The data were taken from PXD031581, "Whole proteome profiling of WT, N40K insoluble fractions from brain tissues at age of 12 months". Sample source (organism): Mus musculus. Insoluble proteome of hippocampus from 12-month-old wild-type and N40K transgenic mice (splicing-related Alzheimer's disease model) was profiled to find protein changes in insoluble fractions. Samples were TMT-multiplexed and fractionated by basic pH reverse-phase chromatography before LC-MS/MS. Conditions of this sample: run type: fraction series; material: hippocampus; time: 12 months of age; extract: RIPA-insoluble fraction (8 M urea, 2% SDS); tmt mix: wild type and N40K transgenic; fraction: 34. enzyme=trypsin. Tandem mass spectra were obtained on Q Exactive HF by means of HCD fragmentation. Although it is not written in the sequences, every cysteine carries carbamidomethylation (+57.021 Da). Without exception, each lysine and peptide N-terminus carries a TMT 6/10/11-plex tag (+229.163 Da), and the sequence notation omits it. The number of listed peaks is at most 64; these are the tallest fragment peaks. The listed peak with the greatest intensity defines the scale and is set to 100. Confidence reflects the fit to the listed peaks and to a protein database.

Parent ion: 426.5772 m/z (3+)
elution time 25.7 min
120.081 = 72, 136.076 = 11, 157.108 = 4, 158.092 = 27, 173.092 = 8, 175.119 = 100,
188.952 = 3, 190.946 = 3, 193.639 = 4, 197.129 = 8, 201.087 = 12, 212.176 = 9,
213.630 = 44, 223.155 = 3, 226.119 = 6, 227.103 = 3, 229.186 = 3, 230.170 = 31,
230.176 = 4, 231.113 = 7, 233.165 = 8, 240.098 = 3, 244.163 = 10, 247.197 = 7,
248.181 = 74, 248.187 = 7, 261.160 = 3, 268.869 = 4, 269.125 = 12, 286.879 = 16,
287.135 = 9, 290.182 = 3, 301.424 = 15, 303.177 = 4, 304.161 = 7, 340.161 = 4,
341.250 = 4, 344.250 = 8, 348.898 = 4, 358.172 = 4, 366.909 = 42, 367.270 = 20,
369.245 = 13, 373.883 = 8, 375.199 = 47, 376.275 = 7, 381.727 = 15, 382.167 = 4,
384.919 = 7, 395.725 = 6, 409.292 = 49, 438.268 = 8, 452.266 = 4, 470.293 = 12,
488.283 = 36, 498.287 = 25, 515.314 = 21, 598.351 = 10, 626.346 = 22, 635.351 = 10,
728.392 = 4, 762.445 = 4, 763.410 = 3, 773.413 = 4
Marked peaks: Imm-F (120.081), y1-H2O (157.108), y1-NH3 (158.092), int(AE-CO) (173.092), y1 (175.119), b1(2+) (193.639), int(AE) (201.087), intact tag (230.170), int(FL-CO) (233.165), int(FL) (261.160), y2-NH3 (287.135), y2 (304.161), y3-NH3 (358.172), y3 (375.199), b4(2+) (395.725), b5(2+) (452.266), y4 (488.283), b2-NH3 (498.287), b2 (515.314), b3-NH3 (626.346), y5 (635.351), y6 (763.410), b4-NH3 (773.413)
Matches:
1. REQFLAER [confident, 99%]
PTMs: only the fixed ones
Formula: C53[13C]4H93N16[15N]O16
Monoisotopic mass: 1276.7091 Da
Intensity explained: 49%
Cleavages seen: 7 of 7
Protein match: Coiled-coil domain-containing protein 138 (Ccdc138, Q0VF22)
Species: Mus musculus
Measured neutral mass: 1276.710 Da